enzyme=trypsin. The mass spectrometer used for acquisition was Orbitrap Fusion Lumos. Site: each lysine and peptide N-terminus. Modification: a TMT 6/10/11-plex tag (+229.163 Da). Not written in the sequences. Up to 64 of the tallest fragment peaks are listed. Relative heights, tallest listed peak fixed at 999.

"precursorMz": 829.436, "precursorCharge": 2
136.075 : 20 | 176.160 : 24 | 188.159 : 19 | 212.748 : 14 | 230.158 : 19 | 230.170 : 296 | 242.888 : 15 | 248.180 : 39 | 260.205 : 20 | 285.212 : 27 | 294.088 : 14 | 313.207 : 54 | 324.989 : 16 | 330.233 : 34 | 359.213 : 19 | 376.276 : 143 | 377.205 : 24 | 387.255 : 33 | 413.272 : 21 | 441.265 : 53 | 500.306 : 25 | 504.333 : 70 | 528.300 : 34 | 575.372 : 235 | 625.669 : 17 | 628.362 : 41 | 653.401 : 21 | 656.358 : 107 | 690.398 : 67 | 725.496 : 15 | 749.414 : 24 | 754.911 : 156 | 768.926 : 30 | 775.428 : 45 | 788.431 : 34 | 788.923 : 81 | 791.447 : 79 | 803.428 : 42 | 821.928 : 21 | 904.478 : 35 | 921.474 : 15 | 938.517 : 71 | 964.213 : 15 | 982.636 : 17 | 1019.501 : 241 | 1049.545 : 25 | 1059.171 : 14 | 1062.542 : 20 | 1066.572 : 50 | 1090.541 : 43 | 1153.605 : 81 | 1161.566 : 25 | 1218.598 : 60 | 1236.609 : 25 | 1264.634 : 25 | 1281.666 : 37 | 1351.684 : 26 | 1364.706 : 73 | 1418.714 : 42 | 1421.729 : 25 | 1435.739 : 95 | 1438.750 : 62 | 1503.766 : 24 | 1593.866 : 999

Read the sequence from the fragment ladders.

The 2+ precursor at m/z 829.436 corresponds to a neutral mass of 1656.857 Da.

Starting from water plus a proton (19.018), the y series reads from the C-terminus:
y1 376.276: +357.258 = K(+229.16)
y2 504.333: +128.057 = Q
y3 575.372: +71.039 = A
y4 690.398: +115.026 = D
y5 791.447: +101.049 = T
y6 938.517: +147.070 = F
y7 1066.572: +128.055 = Q
y8 1153.605: +87.033 = S
y9 1281.666: +128.061 = Q
Beyond the last y ion, up to the whole peptide (MH+): 376.20 = M(+15.99) with the terminal +229.16

Peptide match M[Oxidation]QSQFTDAQK; calc. mass 1656.855 Da.

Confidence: near certain, 99%
Assignments: 376.276 (y1) | 504.333 (y2) | 575.372 (y3) | 690.398 (y4) | 791.447 (y5) | 938.517 (y6) | 1066.572 (y7) | 1153.605 (y8) | 1281.666 (y9) | 377.205 (b1) | 1049.545 (y7-NH3) | 1264.634 (y9-NH3) | 441.265 (b2-CH4SO) | 528.300 (b3-CH4SO) | 656.358 (b4-CH4SO) | 803.428 (b5-CH4SO) | 904.478 (b6-CH4SO) | 1019.501 (b7-CH4SO) | 1090.541 (b8-CH4SO) | 1218.598 (b9-CH4SO) | 230.170 (cleaved tag)